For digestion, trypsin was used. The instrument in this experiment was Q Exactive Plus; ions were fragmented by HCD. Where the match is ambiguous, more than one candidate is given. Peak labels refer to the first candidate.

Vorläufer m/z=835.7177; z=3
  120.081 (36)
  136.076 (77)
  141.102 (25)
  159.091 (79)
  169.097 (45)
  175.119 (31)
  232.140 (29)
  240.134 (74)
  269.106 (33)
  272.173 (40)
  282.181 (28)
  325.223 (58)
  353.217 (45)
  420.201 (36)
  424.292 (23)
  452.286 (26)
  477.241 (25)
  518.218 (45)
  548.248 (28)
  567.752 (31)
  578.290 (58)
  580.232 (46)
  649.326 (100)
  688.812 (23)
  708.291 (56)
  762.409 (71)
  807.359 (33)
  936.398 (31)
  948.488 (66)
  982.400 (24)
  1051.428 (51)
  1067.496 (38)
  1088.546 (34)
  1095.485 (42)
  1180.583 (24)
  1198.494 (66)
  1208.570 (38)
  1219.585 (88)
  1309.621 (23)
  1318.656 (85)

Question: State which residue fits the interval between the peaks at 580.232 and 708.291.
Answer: Delta = 128.059; match: glutamine (Q) (residue mass 128.059).

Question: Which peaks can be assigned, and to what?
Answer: 120.081 [imm(F)], 175.119 [y1], 232.140 [y2], 420.201 [y4], 548.248 [b9^2], 580.232 [y5], 708.291 [y6], 807.359 [y7], 936.398 [y8], 982.400 [b8], 1051.428 [y9], 1067.496 [a9], 1095.485 [b9], 1198.494 [y10], 1208.570 [b10]

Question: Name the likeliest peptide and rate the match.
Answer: ELC[Carbamidomethyl]DQHQALLVFDEVQC[Carbamidomethyl]GMGR
Assignment confidence: 99%
Alternative assignments: nothing close
Probably co-isolated: APAIVMDDADLELAVK [z=2] - 169.097 [b2], 240.134 [b3], 353.217 [b4], 452.286 [b5], 1088.546 [y10], 1219.585 [y11], 1318.656 [y12]